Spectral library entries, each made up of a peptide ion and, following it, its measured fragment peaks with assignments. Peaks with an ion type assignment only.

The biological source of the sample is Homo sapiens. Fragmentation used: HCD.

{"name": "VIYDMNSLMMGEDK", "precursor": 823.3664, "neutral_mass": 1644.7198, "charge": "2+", "mz": [129.102, 136.076, 147.113, 185.165, 201.123, 213.160, 244.129, 251.102, 262.139, 279.097, 315.166, 392.182, 433.138, 448.203, 491.250, 579.244, 710.281, 910.400, 1007.409, 1024.443, 1155.481, 1270.511, 1433.574], "rel": [0.11, 0.37, 0.07, 1.00, 0.19, 0.48, 0.06, 0.05, 0.16, 0.15, 0.05, 0.06, 0.05, 0.33, 0.09, 0.31, 0.30, 0.23, 0.07, 0.26, 0.19, 0.24, 0.54], "ann": ["y(1)-H2O", "immonium Y", "y(1)", "a(2)", "int SL", "b(2)", "y(2)-H2O", "int YD-CO", "y(2)", "int YD", "int NSL", "int IYD", "int MGED", "y(4)", "b(4)", "y(5)", "y(6)", "y(8)", "y(9)-NH3", "y(9)", "y(10)", "y(11)", "y(12)"]}
Match probability: 99%

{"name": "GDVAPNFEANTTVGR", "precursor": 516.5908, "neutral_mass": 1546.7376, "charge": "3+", "mz": [120.082, 145.061, 173.056, 175.119, 184.109, 212.104, 232.142, 244.131, 272.126, 315.171, 331.211, 343.162, 359.173, 432.258, 488.215, 533.306, 594.298, 594.786, 595.290, 647.347, 700.382, 701.360, 718.389, 829.419, 847.430, 994.505, 1108.534], "rel": [0.33, 0.08, 0.13, 0.08, 0.08, 1.00, 0.36, 0.11, 0.97, 0.14, 0.54, 0.09, 0.38, 0.54, 0.17, 0.52, 0.12, 0.11, 0.12, 0.56, 0.29, 0.29, 0.67, 0.13, 0.48, 0.42, 0.32], "ann": ["immonium F", "a(2)", "b(2)", "y(1)", "int PN-CO", "int PN", "y(2)", "a(3)", "b(3)", "y(6)-H2O++", "y(3)", "b(4)", "int PNF", "y(4)", "int PNFE", "y(5)", "y(11)-H2O++", "y(11)-NH3++", "y(11)-NH3++ isotope", "y(6)", "y(7)-H2O", "y(7)-NH3", "y(7)", "y(8)-H2O", "y(8)", "y(9)", "y(10)"]}
Match probability: 99%

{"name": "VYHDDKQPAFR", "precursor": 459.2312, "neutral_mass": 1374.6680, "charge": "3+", "mz": [110.072, 136.076, 169.097, 175.119, 235.144, 245.642, 253.093, 301.129, 305.160, 322.187, 368.120, 371.853, 393.224, 400.198, 416.157, 473.253, 490.277, 496.214, 515.227, 531.184, 548.766, 557.275, 601.309, 618.338, 630.247, 638.805, 746.433, 758.345, 861.454, 959.459, 976.480], "rel": [0.17, 0.25, 0.04, 0.12, 0.19, 0.16, 0.14, 0.09, 0.04, 0.07, 0.08, 0.03, 0.16, 0.08, 0.04, 0.06, 1.00, 0.09, 0.07, 0.04, 0.07, 0.18, 0.10, 0.06, 0.06, 0.06, 0.05, 0.08, 0.06, 0.03, 0.08], "ann": ["immonium H", "immonium Y", "int PA", "y(1)", "a(2)", "y(4)++", "int HD", "int YH", "y(2)-NH3", "y(2)", "int HDD", "y(9)+++", "y(3)", "b(3)", "int YHD", "y(4)-NH3", "y(4)", "int HDDK", "b(4)", "int YHDD", "y(9)-NH3++", "y(9)++", "y(5)-NH3", "y(5)", "b(5)", "y(10)++", "y(6)", "b(6)", "y(7)", "y(8)-NH3", "y(8)"]}
Match probability: 99%

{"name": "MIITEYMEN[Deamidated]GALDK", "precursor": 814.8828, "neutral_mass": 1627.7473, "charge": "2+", "mz": [129.102, 136.076, 147.113, 197.129, 215.139, 217.137, 231.097, 244.092, 245.132, 262.139, 358.215, 375.221, 394.160, 441.253, 446.261, 459.263, 503.282, 618.308, 729.342, 747.348, 878.389, 1041.453, 1170.495, 1271.546, 1384.631], "rel": [0.10, 0.15, 0.06, 0.08, 0.11, 1.00, 0.06, 0.05, 0.75, 0.14, 0.09, 0.06, 0.07, 0.07, 0.05, 0.06, 0.34, 0.35, 0.08, 0.17, 0.27, 0.37, 0.18, 0.38, 0.24], "ann": ["y(1)-H2O", "immonium Y", "y(1)", "int IT-H2O", "int IT", "a(2)", "int TE", "int N[Deamidated]GA", "b(2)", "y(2)", "b(3)", "y(3)", "int TEY", "b(4)-H2O", "y(4)", "b(4)", "y(5)", "y(6)", "y(7)-H2O", "y(7)", "y(8)", "y(9)", "y(10)", "y(11)", "y(12)"]}
Match probability: 99%

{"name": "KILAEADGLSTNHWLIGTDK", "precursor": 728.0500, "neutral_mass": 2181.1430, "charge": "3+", "mz": [129.102, 147.112, 262.143, 284.197, 420.208, 533.294, 646.376, 721.372, 721.879, 814.405, 832.451, 878.928, 914.446, 969.503, 970.989], "rel": [1.00, 0.17, 0.14, 0.12, 0.37, 0.22, 0.20, 0.12, 0.16, 0.14, 0.22, 0.19, 0.14, 0.12, 0.33], "ann": ["y(1)-H2O", "y(1)", "y(2)", "int LIG", "y(4)", "y(5)", "y(6)", "y(13)++", "y(13)++ isotope", "y(15)++", "y(7)", "y(16)++", "y(17)++", "y(8)", "y(18)++"]}
Match probability: 90%